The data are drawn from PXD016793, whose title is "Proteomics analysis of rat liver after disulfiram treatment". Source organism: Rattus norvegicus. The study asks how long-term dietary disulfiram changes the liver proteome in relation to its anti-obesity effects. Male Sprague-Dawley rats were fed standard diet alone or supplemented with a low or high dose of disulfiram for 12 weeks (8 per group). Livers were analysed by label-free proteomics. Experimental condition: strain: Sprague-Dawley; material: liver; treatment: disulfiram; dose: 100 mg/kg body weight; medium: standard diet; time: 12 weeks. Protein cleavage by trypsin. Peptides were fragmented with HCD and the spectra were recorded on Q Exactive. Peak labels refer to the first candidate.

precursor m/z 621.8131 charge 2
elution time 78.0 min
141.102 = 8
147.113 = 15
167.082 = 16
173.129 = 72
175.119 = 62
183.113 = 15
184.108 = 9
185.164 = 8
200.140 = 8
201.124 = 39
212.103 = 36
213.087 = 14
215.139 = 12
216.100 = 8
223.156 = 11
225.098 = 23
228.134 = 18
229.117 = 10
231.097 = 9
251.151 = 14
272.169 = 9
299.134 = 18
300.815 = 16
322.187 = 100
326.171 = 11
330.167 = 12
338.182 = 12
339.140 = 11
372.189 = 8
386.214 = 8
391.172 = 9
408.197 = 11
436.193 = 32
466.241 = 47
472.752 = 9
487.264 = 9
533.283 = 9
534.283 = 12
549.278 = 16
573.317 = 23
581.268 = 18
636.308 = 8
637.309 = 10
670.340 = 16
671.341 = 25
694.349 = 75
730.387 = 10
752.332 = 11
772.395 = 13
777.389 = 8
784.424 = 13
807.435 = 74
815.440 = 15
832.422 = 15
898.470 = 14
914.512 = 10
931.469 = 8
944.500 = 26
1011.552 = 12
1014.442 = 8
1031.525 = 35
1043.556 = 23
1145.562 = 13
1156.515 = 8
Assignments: y1 = 175.119 | a2 = 184.108 | b2 = 212.103 | b3 = 299.134 | y2 = 338.182 | internal NSH = 339.140 | a4 = 408.197 | b4 = 436.193 | y3 = 466.241 | y7^2+ = 472.752 | b5 = 549.278 | y4 = 581.268 | y5 = 694.349 | b7 = 777.389 | y6 = 807.435 | y7 = 944.500 | y8 = 1031.525 | y9 = 1145.562
Call: PNSHILDQYR, very high, 99%
Theoretical neutral mass: 1241.6153 Da
Matched intensity: 41%
Protein: Cystathionine beta-synthase (Cbs, P32232)
Protein positions: 212-221
Peptide ends: one end was not made by the enzyme
Order not fixed by the main ion series: none